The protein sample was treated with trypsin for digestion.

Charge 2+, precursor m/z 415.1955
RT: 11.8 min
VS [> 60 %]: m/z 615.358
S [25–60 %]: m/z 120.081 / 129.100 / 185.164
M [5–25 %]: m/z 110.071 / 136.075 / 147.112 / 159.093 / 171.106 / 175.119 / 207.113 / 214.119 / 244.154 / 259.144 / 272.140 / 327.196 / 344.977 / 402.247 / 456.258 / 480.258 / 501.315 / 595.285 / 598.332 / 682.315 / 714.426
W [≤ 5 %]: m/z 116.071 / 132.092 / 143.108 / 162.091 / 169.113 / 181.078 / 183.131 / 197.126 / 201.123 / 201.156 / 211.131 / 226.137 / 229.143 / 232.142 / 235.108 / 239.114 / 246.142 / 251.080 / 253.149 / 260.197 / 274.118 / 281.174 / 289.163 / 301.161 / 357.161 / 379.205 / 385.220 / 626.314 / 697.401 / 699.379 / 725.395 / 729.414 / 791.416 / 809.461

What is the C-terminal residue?
Arginine [R].

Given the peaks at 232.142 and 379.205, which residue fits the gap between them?
For a gap of 147.063, the match is phenylalanine (F), with residue mass 147.068.

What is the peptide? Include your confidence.
FSDTFGR - very strong

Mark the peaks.
120.08 = F immonium; 175.12 = y1; 207.11 = a2; 232.14 = y2; 235.11 = b2; 379.21 = y3; 480.26 = y4; 595.29 = y5; 682.32 = y6

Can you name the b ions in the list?
b2.

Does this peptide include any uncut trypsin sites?
No missed sites.